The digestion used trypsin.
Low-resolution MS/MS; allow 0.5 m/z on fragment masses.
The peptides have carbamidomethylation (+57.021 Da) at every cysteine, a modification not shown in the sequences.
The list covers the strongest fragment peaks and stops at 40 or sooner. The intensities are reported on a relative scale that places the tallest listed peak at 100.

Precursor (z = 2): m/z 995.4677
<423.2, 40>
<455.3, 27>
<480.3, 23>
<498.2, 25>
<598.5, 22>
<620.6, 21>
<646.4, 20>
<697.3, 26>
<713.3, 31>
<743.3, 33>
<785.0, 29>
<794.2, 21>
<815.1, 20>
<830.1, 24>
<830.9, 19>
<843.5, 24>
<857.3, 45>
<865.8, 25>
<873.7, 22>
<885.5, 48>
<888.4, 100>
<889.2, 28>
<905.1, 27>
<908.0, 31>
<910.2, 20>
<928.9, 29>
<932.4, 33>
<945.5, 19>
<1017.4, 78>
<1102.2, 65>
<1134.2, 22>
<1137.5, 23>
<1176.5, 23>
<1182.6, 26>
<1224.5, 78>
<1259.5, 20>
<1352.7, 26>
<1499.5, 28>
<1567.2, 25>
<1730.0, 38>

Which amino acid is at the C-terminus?
K, that is, lysine.

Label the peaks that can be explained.
y3 +YLK 423.2, y7 885.5, y9 +HD 1137.5, y10 +S 1224.5, y11 +Q 1352.7, y12 +F 1499.5, y13^2+ +E 815.1, y14 +T 1730.0, b10 1176.5, b14^2+ or y14^2+ 865.8

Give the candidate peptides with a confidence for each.
FLTEFQSHDAEFDYLK - very strong

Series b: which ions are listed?
b10.

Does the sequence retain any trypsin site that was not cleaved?
Zero.

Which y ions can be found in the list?
y3, y7, y9, y10, y11, y12, y13 and y14.

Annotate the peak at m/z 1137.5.
The peak at m/z 1137.5 is the ion y9, which here means the last 9 residues (HDAEFDYLK), charge 1+.